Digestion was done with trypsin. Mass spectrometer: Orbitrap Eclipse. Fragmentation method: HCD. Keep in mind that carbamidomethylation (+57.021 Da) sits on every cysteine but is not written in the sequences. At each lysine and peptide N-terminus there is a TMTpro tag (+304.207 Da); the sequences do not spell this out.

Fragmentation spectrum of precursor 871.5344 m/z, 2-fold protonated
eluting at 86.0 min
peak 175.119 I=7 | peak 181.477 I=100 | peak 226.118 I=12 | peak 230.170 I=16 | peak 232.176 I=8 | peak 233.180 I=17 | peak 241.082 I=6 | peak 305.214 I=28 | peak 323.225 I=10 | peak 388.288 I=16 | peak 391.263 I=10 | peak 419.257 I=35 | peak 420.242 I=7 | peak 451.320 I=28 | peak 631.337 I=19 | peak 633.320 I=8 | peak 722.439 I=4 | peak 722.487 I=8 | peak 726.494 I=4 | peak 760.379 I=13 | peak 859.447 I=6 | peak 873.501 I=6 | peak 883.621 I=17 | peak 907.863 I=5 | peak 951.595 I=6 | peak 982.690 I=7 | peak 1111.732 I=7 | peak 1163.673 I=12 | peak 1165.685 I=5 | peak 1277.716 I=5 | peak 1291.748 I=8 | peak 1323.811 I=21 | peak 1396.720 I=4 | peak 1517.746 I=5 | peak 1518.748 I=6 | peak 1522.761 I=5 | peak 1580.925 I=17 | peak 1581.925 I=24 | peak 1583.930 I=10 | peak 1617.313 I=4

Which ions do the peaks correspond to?
451.320 is y1 | 883.621 is y2 | 982.690 is y3 | 1111.732 is y4 | 1323.811 is y6 | 419.257 is b1 | 631.337 is b3 | 760.379 is b4 | 859.447 is b5 | 1291.748 is b6 | 391.263 is a1 | 873.501 is int(PDEVK) | 305.214 is cleaved tag

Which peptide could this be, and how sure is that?
NPDEVKK (0.98)